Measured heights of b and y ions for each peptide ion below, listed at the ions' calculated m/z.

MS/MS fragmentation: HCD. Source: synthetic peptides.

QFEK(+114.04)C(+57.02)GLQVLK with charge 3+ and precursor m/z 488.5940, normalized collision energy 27
pico 147.113 intens. 43.0 [y1]
pico 244.166 intens. 3.0 [y4++]
pico 260.197 intens. 24.0 [y2]
pico 276.134 intens. 4.0 [b2]
pico 300.708 intens. 4.0 [y5++]
pico 324.161 intens. 7.0 [b4++]
pico 359.265 intens. 21.0 [y3]
pico 405.177 intens. 6.0 [b3]
pico 409.234 intens. 14.0 [y7++]
pico 487.324 intens. 67.0 [y4]
pico 530.303 intens. 25.0 [y8++]
pico 594.824 intens. 9.0 [y9++]
pico 600.408 intens. 28.0 [y5]
pico 647.315 intens. 10.0 [b4]
pico 657.429 intens. 100.0 [y6]
pico 668.358 intens. 10.0 [y10++]
pico 817.460 intens. 37.0 [y7]

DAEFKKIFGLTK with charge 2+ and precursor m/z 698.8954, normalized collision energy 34
pico 147.113 intens. 100.0 [y1]
pico 187.071 intens. 49.0 [b2]
pico 248.160 intens. 54.0 [y2]
pico 316.114 intens. 62.0 [b3]
pico 418.266 intens. 21.0 [y4]
pico 463.182 intens. 9.0 [b4]
pico 467.808 intens. 7.0 [y8++]
pico 541.342 intens. 22.0 [y9++]
pico 565.334 intens. 32.0 [y5]
pico 605.863 intens. 7.0 [y10++]
pico 641.382 intens. 27.0 [y11++]
pico 678.419 intens. 25.0 [y6]
pico 719.372 intens. 6.0 [b6]
pico 806.513 intens. 45.0 [y7]
pico 832.456 intens. 12.0 [b7]
pico 934.608 intens. 22.0 [y8]
pico 1081.677 intens. 13.0 [y9]
pico 1149.630 intens. 12.0 [b10]

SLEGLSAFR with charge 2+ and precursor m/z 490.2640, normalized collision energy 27
pico 175.119 intens. 5.0 [y1]
pico 201.123 intens. 80.0 [b2]
pico 240.632 intens. 1.0 [y4++]
pico 297.174 intens. 2.0 [y5++]
pico 322.187 intens. 11.0 [y2]
pico 330.166 intens. 10.0 [b3]
pico 387.187 intens. 7.0 [b4]
pico 390.206 intens. 2.0 [y7++]
pico 393.224 intens. 16.0 [y3]
pico 446.748 intens. 3.0 [y8++]
pico 480.257 intens. 51.0 [y4]
pico 500.271 intens. 2.0 [b5]
pico 593.341 intens. 11.0 [y5]
pico 650.362 intens. 72.0 [y6]
pico 779.405 intens. 100.0 [y7]

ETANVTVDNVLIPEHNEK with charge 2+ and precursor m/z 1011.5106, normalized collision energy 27
pico 231.098 intens. 1.0 [b2]
pico 390.198 intens. 4.0 [y3]
pico 416.178 intens. 7.0 [b4]
pico 515.246 intens. 9.0 [b5]
pico 527.257 intens. 8.0 [y4]
pico 616.294 intens. 3.0 [b6]
pico 656.300 intens. 2.0 [y5]
pico 715.362 intens. 3.0 [b7]
pico 753.353 intens. 100.0 [y6]
pico 830.389 intens. 2.0 [b8]
pico 860.947 intens. 2.0 [y15++]
pico 866.437 intens. 12.0 [y7]
pico 896.465 intens. 2.0 [y16++]
pico 944.432 intens. 1.0 [b9]
pico 979.521 intens. 11.0 [y8]
pico 1043.500 intens. 6.0 [b10]
pico 1078.589 intens. 3.0 [y9]
pico 1156.584 intens. 4.0 [b11]
pico 1192.632 intens. 5.0 [y10]
pico 1269.668 intens. 4.0 [b12]
pico 1307.659 intens. 11.0 [y11]
pico 1406.727 intens. 6.0 [y12]
pico 1507.775 intens. 13.0 [y13]
pico 1606.844 intens. 1.0 [y14]

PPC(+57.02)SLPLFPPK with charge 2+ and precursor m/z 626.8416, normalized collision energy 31
pico 147.113 intens. 4.0 [y1]
pico 195.113 intens. 4.0 [b2]
pico 244.166 intens. 22.0 [y2]
pico 341.218 intens. 100.0 [y3]
pico 355.143 intens. 6.0 [b3]
pico 442.175 intens. 4.0 [b4]
pico 488.287 intens. 5.0 [y4]
pico 555.260 intens. 19.0 [b5]
pico 578.315 intens. 25.0 [y10++]
pico 652.312 intens. 1.0 [b6]
pico 698.424 intens. 9.0 [y6]
pico 765.396 intens. 26.0 [b7]
pico 811.508 intens. 1.0 [y7]
pico 898.540 intens. 5.0 [y8]
pico 912.465 intens. 45.0 [b8]
pico 1009.518 intens. 4.0 [b9]
pico 1058.570 intens. 6.0 [y9]
pico 1155.623 intens. 5.0 [y10]

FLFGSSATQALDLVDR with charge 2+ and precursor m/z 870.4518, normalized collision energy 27
pico 175.119 intens. 19.0 [y1]
pico 261.160 intens. 100.0 [b2]
pico 290.146 intens. 27.0 [y2]
pico 389.214 intens. 21.0 [y3]
pico 408.228 intens. 15.0 [b3]
pico 465.250 intens. 12.0 [b4]
pico 502.298 intens. 33.0 [y4]
pico 515.780 intens. 2.0 [y9++]
pico 552.282 intens. 9.0 [b5]
pico 617.325 intens. 45.0 [y5]
pico 638.331 intens. 2.0 [y12++]
pico 639.314 intens. 5.0 [b6]
pico 666.841 intens. 5.0 [y13++]
pico 710.351 intens. 8.0 [b7]
pico 730.409 intens. 42.0 [y6]
pico 740.376 intens. 89.0 [y14++]
pico 796.918 intens. 8.0 [y15++]
pico 801.446 intens. 66.0 [y7]
pico 811.398 intens. 6.0 [b8]
pico 929.505 intens. 48.0 [y8]
pico 939.457 intens. 5.0 [b9]
pico 1010.494 intens. 7.0 [b10]
pico 1030.553 intens. 94.0 [y9]
pico 1101.590 intens. 53.0 [y10]
pico 1123.578 intens. 3.0 [b11]
pico 1188.622 intens. 59.0 [y11]
pico 1238.605 intens. 3.0 [b12]
pico 1275.654 intens. 36.0 [y12]
pico 1332.675 intens. 80.0 [y13]
pico 1351.689 intens. 2.0 [b13]
pico 1479.744 intens. 55.0 [y14]

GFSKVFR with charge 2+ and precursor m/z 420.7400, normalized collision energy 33
pico 175.119 intens. 28.0 [y1]
pico 205.097 intens. 11.0 [b2]
pico 275.179 intens. 4.0 [y4++]
pico 292.129 intens. 2.0 [b3]
pico 318.695 intens. 12.0 [y5++]
pico 322.187 intens. 14.0 [y2]
pico 392.229 intens. 5.0 [y6++]
pico 421.256 intens. 100.0 [y3]
pico 549.351 intens. 21.0 [y4]
pico 636.383 intens. 64.0 [y5]

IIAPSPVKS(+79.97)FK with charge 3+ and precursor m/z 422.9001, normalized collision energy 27
pico 147.113 intens. 40.0 [y1]
pico 227.175 intens. 100.0 [b2]
pico 294.181 intens. 23.0 [y2]
pico 298.213 intens. 8.0 [b3]
pico 393.202 intens. 27.0 [y6++]
pico 461.180 intens. 7.0 [y3]
pico 482.297 intens. 5.0 [b5]
pico 485.244 intens. 84.0 [y8++]
pico 520.762 intens. 64.0 [y9++]
pico 577.305 intens. 18.0 [y10++]
pico 785.396 intens. 51.0 [y6]
pico 872.428 intens. 22.0 [y7]
pico 969.481 intens. 16.0 [y8]

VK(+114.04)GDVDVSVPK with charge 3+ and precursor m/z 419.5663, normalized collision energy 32
pico 147.113 intens. 12.0 [y1]
pico 244.166 intens. 100.0 [y2]
pico 257.635 intens. 2.0 [b4++]
pico 265.171 intens. 1.0 [y5++]
pico 342.214 intens. 10.0 [b2]
pico 343.234 intens. 7.0 [y3]
pico 364.682 intens. 1.0 [b6++]
pico 399.235 intens. 2.0 [b3]
pico 430.266 intens. 32.0 [y4]
pico 514.262 intens. 23.0 [b4]
pico 529.334 intens. 10.0 [y5]
pico 613.330 intens. 12.0 [b5]
pico 644.361 intens. 9.0 [y6]
pico 728.357 intens. 22.0 [b6]